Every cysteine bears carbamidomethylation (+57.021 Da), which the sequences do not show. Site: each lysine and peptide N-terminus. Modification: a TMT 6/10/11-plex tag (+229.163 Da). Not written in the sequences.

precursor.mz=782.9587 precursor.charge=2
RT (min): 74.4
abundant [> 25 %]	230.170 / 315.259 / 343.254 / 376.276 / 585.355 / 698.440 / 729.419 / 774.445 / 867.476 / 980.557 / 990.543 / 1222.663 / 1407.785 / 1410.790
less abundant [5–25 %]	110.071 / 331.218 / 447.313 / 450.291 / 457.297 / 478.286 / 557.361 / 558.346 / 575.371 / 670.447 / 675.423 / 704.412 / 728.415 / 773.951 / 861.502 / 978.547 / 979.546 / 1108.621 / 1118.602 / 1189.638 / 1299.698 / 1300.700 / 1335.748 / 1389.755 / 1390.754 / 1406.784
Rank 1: INQLYEQAK - 99%
Modified residues: only the fixed ones; Calculated monoisotopic mass: 1563.9026 Da; Share of listed intensity explained: 64%; Bonds covered: 8 of 8; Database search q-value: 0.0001
Identified fragments: intact tag = 230.170, y5 = 867.476, precursor-NH3++ = 774.445, b4 = 698.440, b3 = 585.355, y8 = 1222.663, y1 = 376.276, b1 = 343.254, b6 = 990.543, y6 = 980.557, a1 = 315.259, y4 = 704.412, b2 = 457.297, y3 = 575.371, b5 = 861.502, b7 = 1118.602, y2 = 447.313, a3 = 557.361, precursor-H2O++ = 773.951, b8 = 1189.638, y7 = 1108.621, a4 = 670.447, y3-NH3 = 558.346

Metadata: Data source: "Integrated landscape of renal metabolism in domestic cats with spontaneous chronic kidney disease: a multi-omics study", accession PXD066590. Derived from Felis catus. Conditions of this sample: material: kidney medulla. The proteins underwent trypsin digestion. Acquired on Orbitrap Fusion Lumos.